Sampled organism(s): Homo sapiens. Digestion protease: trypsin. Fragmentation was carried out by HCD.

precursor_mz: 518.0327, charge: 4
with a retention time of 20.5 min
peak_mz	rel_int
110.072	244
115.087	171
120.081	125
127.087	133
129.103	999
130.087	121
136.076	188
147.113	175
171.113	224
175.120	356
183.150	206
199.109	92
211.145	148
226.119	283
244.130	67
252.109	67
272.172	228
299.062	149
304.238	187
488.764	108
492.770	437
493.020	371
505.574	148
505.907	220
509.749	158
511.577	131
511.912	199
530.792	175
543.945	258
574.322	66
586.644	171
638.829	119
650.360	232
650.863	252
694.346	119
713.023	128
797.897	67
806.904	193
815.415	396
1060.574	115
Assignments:
129.103  y1-H2O
130.087  y1-NH3
147.113  y1
171.113  a2
199.109  b2
244.130  y2-NH3
492.770  y18⁴⁺
493.020  y18⁴⁺ M+1
530.792  y10²⁺
543.945  y15³⁺
586.644  y16³⁺
638.829  y12²⁺
694.346  y13-NH3²⁺
806.904  y15-NH3²⁺
815.415  y15²⁺
1060.574  y10
Sequence: TPIKPQQSESSASRPTLNK
Estimated confidence: 0.90
Chemical formula: C87H149N27O31
Calculated mass: 2068.0913 Da
Precursor mass error: +5.0 ppm
Protein match: HEAT repeat-containing protein 6 (HEATR6, Q6AI08)
Residues: 297-315
Observed mass: 2068.102 Da